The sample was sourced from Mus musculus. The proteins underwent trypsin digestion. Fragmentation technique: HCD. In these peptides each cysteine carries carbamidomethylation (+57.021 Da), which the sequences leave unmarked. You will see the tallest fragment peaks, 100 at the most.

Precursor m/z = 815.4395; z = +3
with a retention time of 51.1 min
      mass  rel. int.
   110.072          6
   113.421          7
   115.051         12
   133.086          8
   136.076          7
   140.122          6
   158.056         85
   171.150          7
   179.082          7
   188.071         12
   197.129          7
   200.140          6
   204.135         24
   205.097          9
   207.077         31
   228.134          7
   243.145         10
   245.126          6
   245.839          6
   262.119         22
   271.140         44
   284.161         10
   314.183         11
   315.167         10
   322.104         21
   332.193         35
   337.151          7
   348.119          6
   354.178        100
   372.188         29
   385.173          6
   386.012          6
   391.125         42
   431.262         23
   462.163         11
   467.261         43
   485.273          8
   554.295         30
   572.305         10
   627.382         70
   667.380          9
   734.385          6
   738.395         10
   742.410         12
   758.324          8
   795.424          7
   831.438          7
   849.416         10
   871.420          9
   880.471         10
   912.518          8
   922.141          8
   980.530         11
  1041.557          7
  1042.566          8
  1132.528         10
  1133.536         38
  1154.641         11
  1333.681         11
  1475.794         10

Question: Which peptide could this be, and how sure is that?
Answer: [Carbamyl]-NITLSLVANPSHLEAVDPVVQGK
Assignment confidence: fairly high, 90%

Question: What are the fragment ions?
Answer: Imm-H 110.072 | b1 158.056 | int(PV) 197.129 | int(VQ-CO) 200.140 | y2 204.135 | int(VQ) 228.134 | a2 243.145 | b2 271.140 | y3-H2O 314.183 | y3-NH3 315.167 | y3 332.193 | b3-H2O 354.178 | b3 372.188 | y4 431.262 | b4-H2O 467.261 | b4 485.273 | b5-H2O 554.295 | b5 572.305 | y6 627.382 | b6-H2O 667.380 | y14++ 738.395 | y7 742.410 | y15++ 795.424 | y17++ 880.471 | y9 912.518 | y19++ 980.530 | y10 1041.557 | y10 iso1 1042.566 | y11 1154.641 | y14 1475.794